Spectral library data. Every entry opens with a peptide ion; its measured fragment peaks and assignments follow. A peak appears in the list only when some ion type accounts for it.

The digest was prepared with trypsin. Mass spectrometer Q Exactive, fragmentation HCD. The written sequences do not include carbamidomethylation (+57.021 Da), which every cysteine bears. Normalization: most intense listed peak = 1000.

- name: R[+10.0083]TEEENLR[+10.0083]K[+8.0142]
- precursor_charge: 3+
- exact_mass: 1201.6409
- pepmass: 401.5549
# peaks
102.0556[1000] immonium E
397.2077[643] b3
137.1167[488] y1-H2O
526.2490[487] b4
434.3197[359] y3
548.3641[273] y4
268.1642[222] b2
498.2572[220] a4
369.2130[202] a3
531.3356[173] y4-NH3
655.2907[156] b5
274.6865[136] y4++
321.2372[131] y2
155.1275[128] y1
660.3822[118] y5-NH3
266.1736[68] y4-NH3++
395.8815[63] precursor-NH3+++
677.4062[56] y5
217.6649[48] y3++
508.2356[46] b4-H2O
Reliability: 99%

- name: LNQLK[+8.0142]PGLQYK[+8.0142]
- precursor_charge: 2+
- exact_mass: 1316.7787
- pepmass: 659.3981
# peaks
137.1168[1000] y1-H2O
713.4086[898] y6
101.0716[800] immonium Q
136.0761[687] immonium Y
356.1947[457] b3
155.1277[386] y1
228.1347[336] b2
849.5141[303] y7
243.1095[142] int. NQ
962.5973[135] y8
318.1902[132] y2
396.2266[125] int. PGLQ
155.0813[124] int. PG
602.8531[113] y10++
200.1397[88] a2
242.1512[85] int. QL
537.3200[79] y9-NH3++
214.1555[73] int. QL-CO
Reliability: 99%

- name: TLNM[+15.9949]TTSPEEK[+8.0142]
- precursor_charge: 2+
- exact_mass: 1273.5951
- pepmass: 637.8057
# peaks
187.1446[1000] a2
137.1167[804] y1-H2O
266.1589[412] y2-H2O
155.1276[335] y1
799.3956[317] y7
284.1694[210] y2
510.2638[180] y4
597.2961[145] y5
215.1396[144] b2
698.3496[126] y6
Reliability: 99%

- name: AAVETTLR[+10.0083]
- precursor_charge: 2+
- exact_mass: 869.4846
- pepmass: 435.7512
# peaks
629.3495[1000] y5
500.3076[810] y4
115.0872[710] a2
185.1278[656] y1
728.4199[599] y6
143.0817[565] b2
611.3394[328] y5-H2O
102.0557[193] immonium E
242.1499[175] b3
399.2583[118] y3
298.2112[91] y2
799.4474[83] y7
Reliability: 99%

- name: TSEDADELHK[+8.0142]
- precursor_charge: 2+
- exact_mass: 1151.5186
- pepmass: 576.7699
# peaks
161.0926[1000] a2
137.1166[824] y1-H2O
110.0721[677] immonium H
189.0875[624] b2
835.3968[613] y7
155.1273[525] y1
171.0766[375] b2-H2O
292.1857[262] y2
102.0556[206] immonium E
720.3708[194] y6
405.2745[182] y3
649.3365[180] y5
473.7234[157] y8-H2O++
964.4353[153] y8
Reliability: 99%